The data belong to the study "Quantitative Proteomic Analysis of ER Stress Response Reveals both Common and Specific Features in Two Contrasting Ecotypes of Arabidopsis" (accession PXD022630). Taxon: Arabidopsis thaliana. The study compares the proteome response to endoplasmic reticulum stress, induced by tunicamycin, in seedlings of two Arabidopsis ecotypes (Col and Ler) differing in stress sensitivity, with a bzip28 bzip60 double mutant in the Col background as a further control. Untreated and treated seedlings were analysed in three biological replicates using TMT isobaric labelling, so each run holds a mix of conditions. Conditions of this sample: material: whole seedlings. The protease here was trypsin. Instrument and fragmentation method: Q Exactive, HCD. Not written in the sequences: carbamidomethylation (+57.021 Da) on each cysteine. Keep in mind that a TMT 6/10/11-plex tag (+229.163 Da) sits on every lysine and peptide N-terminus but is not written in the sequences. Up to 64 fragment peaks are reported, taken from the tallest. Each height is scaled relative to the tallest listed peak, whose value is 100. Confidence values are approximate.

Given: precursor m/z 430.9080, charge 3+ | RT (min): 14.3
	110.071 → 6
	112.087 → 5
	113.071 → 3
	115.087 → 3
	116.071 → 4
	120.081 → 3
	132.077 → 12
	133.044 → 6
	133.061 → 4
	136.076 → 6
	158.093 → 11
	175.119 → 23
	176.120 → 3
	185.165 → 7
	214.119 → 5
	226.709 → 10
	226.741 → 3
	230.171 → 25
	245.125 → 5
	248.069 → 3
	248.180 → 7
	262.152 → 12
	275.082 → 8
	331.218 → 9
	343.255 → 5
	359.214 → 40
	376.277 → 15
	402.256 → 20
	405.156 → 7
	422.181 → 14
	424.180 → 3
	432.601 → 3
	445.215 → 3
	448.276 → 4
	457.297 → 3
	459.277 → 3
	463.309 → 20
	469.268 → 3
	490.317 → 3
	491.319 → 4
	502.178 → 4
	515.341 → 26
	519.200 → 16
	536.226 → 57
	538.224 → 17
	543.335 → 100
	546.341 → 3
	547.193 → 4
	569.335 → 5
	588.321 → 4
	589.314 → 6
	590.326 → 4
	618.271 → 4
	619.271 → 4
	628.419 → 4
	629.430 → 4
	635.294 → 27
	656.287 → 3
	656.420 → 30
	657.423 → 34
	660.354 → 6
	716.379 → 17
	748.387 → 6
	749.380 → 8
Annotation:
b3: 543.335
y4: 536.226
b1: 359.214
b4: 656.420
y5: 635.294
a3: 515.341
whole tag: 230.171
y1: 175.119
a2: 402.256
y4-NH3: 519.200
y3: 422.181
y2: 262.152
y1-NH3: 158.093
a1: 331.218
internal NC: 275.082
y3-NH3: 405.156
imm. C(cam): 133.044
y2-NH3: 245.125
imm. R-NH3: 112.087
internal VN: 214.119
y5-NH3: 618.271
a4: 628.419
y1 M+1: 176.120
internal CS: 248.069
Peptide: EAILVNCSR (confidence 99%)
PTMs: only the fixed ones; Precursor error: +4.4 ppm; Cleavages seen: 7 of 8; Measured neutral mass: 1289.702 Da; Residues whose order the peaks leave open: A2-I3